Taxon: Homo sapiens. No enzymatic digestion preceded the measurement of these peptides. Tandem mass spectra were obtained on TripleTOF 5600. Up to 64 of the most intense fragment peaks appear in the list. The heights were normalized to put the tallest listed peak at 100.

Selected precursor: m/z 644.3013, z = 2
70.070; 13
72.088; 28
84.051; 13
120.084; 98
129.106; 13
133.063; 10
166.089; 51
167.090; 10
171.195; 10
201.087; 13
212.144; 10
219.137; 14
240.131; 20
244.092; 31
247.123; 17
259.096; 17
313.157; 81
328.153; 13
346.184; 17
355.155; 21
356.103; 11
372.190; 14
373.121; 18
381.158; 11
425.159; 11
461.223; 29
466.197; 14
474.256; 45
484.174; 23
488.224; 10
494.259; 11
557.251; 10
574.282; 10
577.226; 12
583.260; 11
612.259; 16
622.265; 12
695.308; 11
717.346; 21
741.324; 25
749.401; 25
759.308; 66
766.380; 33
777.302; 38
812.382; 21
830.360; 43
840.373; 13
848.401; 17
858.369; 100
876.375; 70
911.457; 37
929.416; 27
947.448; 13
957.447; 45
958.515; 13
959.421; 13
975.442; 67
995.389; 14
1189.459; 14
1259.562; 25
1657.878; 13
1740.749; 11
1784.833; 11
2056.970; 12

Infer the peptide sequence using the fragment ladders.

The precursor at m/z 644.3013, charge 2+, has a neutral mass of 1286.588 Da.

b ions in order from the N-terminus, measured from a proton (1.007):
b2 259.096: +258.089 = perhaps E + E
b? 777.302: +518.206 = residues left unassigned
b? 876.375: +99.073 = V
b? 975.442: +99.067 = V
How far from the last b ion to MH+ minus water? 294.14 = perhaps F + F

Putting the steps together: (258.089 Da)(518.206 Da)VV(294.14 Da). This is not a full sequence.

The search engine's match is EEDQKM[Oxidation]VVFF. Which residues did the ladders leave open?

EE accounts for the 258.089 gap (calc. 258.085).
DQKM[Oxidation] accounts for the 518.206 gap (calc. 518.216).
FF accounts for the 294.14 gap (calc. 294.137).
The peptide's calculated mass is 1286.585 Da.

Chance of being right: 99%
Explained peaks:
858.369,b7-H2O
313.157,y2
876.375,b7
975.442,b8
759.308,b6-H2O
166.089,y1
957.447,b8-H2O
777.302,b6
484.174,b4-H2O
812.382,b7-CH4SO
259.096,b2
612.259,b5-H2O
372.190,int(DQK)
947.448,a8
356.103,b3-H2O
488.224,b8^2